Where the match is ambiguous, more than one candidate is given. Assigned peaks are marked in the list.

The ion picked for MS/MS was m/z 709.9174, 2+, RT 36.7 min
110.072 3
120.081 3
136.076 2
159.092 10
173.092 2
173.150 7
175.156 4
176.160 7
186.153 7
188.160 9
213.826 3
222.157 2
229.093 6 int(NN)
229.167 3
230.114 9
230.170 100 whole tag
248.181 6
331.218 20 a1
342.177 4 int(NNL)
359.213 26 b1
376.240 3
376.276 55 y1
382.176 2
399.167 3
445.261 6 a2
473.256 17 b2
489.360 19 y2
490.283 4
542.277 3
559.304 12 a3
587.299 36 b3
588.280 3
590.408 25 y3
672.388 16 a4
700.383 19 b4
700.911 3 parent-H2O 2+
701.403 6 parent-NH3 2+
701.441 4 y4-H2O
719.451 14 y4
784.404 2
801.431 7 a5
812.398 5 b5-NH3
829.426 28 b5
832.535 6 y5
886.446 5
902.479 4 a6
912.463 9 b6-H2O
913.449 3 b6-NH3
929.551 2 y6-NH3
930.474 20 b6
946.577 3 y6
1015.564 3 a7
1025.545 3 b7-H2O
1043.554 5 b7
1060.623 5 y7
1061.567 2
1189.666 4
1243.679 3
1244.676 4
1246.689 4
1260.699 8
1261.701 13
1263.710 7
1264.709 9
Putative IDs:
1. [TMT6plex]-ENNLETIK[TMT6plex] (confidence 99%)
PTMs: a TMT 6/10/11-plex tag on the N-terminus and a TMT 6/10/11-plex tag on K8
Molecular formula: C56[13C]8H109N13[15N]2O20
Matched intensity: 76%
Cleavages seen: 7 of 7
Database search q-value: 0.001
Protein: Rhoptry neck protein 4 (PF3D7_1116000, Q8IIK5)
Precursor neutral mass: 1417.820 Da
Order taken from the database: none

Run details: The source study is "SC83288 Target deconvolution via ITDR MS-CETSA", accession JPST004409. Origin (species): Plasmodium falciparum. Experimental condition: run type: fraction series; material: live cells; treatment: SC83288 dose series and vehicle (DMSO); thermal challenge temperature: 37 °C; TMT channels: 10-point SC83288 concentration range and DMSO; fraction: 8. The protease here was trypsin. Instrument: Q Exactive, HCD.